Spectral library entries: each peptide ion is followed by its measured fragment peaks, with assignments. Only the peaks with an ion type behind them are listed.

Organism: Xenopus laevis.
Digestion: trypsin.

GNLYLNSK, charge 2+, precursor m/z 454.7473
84.081 8 immonium K-NH3
86.098 21 immonium L/I
129.102 9 y(1)-H2O
136.075 17 immonium Y
144.077 3 a(2)
147.111 9 y(1)
155.045 15 b(2)-NH3
172.071 63 b(2)
200.142 4 internal NL-CO
202.084 4 internal NS
216.136 9 y(2)-H2O
228.137 9 internal NL
234.148 43 y(2)
249.163 27 internal LY-CO
257.162 11 a(3)
268.131 9 b(3)-NH3
277.159 20 internal LY
285.157 13 b(3)
315.169 5 internal LNS
330.185 5 y(3)-H2O
331.155 8 y(3)-NH3
348.191 47 y(3)
391.204 10 internal NLY
426.235 6 y(7)^2
443.273 6 y(4)-H2O
444.238 3 y(4)-NH3
461.274 100 y(4)
478.239 4 internal YLNS
607.309 8 y(5)-NH3
624.344 76 y(5)
737.422 22 y(6)
Estimated probability: 0.99

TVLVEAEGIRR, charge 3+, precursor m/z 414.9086
86.098 2 immonium L/I
173.128 25 a(2)
175.120 4 y(1)
185.165 4 internal VL-CO
201.123 13 b(2)
213.159 3 internal VL
229.119 1 internal VE
251.169 1 y(4)^2
314.212 2 b(3)
484.312 1 y(4)-NH3
501.327 1 y(4)
613.344 1 b(6)
684.388 2 y(6)-NH3
701.404 1 y(6)
812.457 1 y(7)-H2O
813.435 3 y(7)-NH3
830.463 8 y(7)
929.535 15 y(8)
1042.615 100 y(9)
1141.695 3 y(10)
Estimated probability: 0.90

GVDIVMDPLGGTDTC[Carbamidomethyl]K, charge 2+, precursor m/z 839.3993
86.098 18 immonium L/I
129.101 19 a(2)
157.095 22 b(2)
183.152 10 internal PL-CO
211.143 11 internal PL
213.086 5 internal DP
217.079 8 internal TD
229.117 20 internal DI
262.086 11 internal TC[Carbamidomethyl]
272.125 100 b(3)
289.129 5 y(2)-H2O
307.148 26 y(2)
326.175 12 internal DPL
328.194 8 internal VDI
357.220 28 a(4)
385.213 27 b(4)
408.198 20 y(3)
523.226 8 y(4)
541.269 10 internal PLGGTD
606.282 6 y(5)-H2O
624.283 6 y(5)
681.276 8 y(6)
720.311 6 y(7)-H2O
738.294 24 y(7)
851.384 7 y(8)
930.461 8 y(9)-H2O
948.454 55 y(9)
1063.469 10 y(10)
1194.523 22 y(11)
1293.563 6 y(12)
Estimated probability: 0.99

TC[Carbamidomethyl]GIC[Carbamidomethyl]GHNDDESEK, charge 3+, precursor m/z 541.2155
84.083 6 immonium K-NH3
110.072 6 immonium H
129.103 10 y(1)-H2O
130.087 10 y(1)-NH3
147.113 11 y(1)
234.095 13 a(2)
258.150 8 y(2)-H2O
262.088 43 b(2)
276.155 9 y(2)
319.108 9 b(3)
363.187 7 y(3)
607.281 6 y(5)
836.316 17 y(7)
973.375 12 y(8)
1030.421 12 y(9)
1173.430 5 y(10)-NH3
1190.466 69 y(10)
1303.553 12 y(11)
1360.552 100 y(12)
1520.610 27 y(13)
Estimated probability: 0.99

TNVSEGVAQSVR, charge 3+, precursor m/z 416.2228
84.046 4 immonium E-H2O
175.120 20 y(1)
189.088 5 internal SE-CO
198.086 5 b(2)-H2O
200.102 12 internal AQ
216.098 26 b(2)
217.080 6 internal SE
274.194 6 y(2)
315.168 17 b(3)
344.193 7 y(3)-NH3
361.223 100 y(3)
402.203 7 b(4)
471.269 26 y(4)-H2O
472.258 21 y(4)-NH3
489.276 5 y(4)
531.246 6 b(5)
543.288 9 y(5)-NH3
560.279 18 a(6)
560.318 32 y(5)
570.258 20 b(6)-H2O
571.245 11 b(6)-NH3
588.270 39 b(6)
659.342 7 a(7)
669.330 19 b(7)-H2O
670.302 17 b(7)-NH3
670.325 5 b(7)-H2O iso1
687.323 26 b(7)
716.417 11 y(7)
740.354 6 b(8)-H2O
758.375 11 b(8)
845.452 5 y(8)
1031.557 5 y(10)
Estimated probability: 0.99